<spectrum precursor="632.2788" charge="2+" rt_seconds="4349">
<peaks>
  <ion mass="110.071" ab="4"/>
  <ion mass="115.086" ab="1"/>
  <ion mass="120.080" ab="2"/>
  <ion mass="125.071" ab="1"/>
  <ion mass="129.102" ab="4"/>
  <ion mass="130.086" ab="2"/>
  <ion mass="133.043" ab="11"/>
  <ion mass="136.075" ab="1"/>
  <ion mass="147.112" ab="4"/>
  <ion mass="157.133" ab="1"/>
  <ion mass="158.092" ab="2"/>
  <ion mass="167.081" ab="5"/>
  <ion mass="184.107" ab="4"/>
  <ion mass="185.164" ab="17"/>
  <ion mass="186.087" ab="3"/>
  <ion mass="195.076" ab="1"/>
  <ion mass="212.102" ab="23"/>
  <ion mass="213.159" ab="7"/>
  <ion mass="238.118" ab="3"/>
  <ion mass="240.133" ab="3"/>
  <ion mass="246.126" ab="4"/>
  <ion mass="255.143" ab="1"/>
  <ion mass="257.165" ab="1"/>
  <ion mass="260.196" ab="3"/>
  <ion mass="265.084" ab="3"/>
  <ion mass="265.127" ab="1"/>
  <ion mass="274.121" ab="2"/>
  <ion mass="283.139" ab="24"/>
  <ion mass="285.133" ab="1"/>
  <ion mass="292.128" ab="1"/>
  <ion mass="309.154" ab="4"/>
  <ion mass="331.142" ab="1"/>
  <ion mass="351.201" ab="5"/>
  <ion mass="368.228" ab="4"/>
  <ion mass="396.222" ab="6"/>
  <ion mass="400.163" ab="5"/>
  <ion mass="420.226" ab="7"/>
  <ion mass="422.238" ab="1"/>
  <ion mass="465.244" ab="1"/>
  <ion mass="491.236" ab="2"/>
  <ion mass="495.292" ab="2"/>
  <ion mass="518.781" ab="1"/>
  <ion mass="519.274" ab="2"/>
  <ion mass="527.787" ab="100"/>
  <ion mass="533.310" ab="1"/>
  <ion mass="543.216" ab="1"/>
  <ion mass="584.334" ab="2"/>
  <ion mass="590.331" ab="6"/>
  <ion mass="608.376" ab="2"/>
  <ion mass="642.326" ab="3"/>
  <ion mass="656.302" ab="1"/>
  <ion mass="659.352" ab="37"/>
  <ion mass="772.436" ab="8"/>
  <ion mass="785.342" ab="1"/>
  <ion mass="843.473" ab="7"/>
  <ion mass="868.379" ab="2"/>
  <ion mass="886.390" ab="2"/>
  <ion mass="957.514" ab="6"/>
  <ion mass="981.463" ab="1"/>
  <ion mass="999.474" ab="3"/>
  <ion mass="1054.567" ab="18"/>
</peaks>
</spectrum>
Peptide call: HFEELETIMD
Reliability: 0.85
Close rivals: another sequence or form (confidence 0.15)
PTMs: none | Elemental formula: C55H82N12O20S | Calculated monoisotopic mass: 1262.5489 Da | Error: -4.6 ppm | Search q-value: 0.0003 | Measured neutral mass: 1262.543 Da | Stretches of unproven order: H1-F2, M9-D10
Assignments: [(110.07, "Imm-H"), (120.08, "Imm-F"), (265.08, "y2"), (285.13, "b2"), (491.24, "b8-H2O^2+"), (543.22, "b4"), (656.30, "b5"), (785.34, "b6"), (868.38, "b7-H2O"), (886.39, "b7"), (981.46, "b8-H2O"), (999.47, "b8")]

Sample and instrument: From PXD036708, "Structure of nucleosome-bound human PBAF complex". organism=Homo sapiens. Experimental condition: strain: Expi293F; material: purified recombinant PBAF complex bound to acetylated nucleosome; treatment: DSS cross-linking with ADP-BeF3. The peptides result from digestion with trypsin. Acquired on Q Exactive with HCD.